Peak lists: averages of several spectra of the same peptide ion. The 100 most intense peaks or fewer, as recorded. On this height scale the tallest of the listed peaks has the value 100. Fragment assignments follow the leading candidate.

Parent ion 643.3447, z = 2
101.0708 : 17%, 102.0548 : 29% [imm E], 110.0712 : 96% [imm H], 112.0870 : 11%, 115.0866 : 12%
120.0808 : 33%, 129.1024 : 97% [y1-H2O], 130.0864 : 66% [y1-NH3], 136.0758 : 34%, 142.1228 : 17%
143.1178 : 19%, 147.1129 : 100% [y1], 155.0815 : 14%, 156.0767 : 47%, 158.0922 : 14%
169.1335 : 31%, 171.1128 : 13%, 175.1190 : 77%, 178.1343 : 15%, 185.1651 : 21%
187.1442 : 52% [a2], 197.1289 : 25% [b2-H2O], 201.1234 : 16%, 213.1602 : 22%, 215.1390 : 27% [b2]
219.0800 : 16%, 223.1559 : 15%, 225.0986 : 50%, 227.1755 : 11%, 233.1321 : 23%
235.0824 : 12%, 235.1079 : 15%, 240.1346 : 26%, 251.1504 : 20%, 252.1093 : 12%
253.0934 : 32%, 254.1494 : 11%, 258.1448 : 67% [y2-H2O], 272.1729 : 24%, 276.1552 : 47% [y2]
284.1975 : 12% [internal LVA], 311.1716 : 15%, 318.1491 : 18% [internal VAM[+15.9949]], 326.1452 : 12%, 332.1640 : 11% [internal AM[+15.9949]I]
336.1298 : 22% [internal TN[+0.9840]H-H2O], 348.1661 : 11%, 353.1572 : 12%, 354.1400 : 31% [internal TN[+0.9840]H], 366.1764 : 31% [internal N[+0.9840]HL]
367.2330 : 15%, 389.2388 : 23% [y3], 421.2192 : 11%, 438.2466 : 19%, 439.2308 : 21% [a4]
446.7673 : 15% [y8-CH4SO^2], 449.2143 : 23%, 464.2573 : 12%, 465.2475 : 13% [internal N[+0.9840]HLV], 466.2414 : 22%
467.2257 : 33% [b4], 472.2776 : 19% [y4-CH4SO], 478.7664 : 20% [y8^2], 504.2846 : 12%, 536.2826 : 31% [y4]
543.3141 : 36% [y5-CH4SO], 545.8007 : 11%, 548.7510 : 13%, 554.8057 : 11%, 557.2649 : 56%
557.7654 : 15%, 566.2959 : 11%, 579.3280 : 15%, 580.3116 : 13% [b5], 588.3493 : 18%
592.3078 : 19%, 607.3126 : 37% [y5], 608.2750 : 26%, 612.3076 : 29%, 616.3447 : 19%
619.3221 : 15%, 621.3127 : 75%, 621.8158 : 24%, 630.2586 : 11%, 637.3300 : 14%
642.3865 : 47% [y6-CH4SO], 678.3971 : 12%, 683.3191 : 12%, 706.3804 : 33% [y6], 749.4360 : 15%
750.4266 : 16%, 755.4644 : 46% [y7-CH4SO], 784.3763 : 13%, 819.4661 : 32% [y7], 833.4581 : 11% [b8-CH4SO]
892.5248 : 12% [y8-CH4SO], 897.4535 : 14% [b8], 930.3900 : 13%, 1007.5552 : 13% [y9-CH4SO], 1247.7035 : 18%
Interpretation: ITN[+0.9840]HLVAM[+15.9949]IEK [confident]
Modifications: deamidation on N3 and oxidation on M8; Formula: C56H96N14O18S; Monoisotopic mass: 1284.6748 Da; Source protein: Bifunctional aspartokinase/homoserine dehydrogenase 1 (thrA, P00561); Taxon: Escherichia coli; Residues whose order the peaks leave open: I1-T2

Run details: Source species: Escherichia coli. The technique used to fragment the peptides was HCD.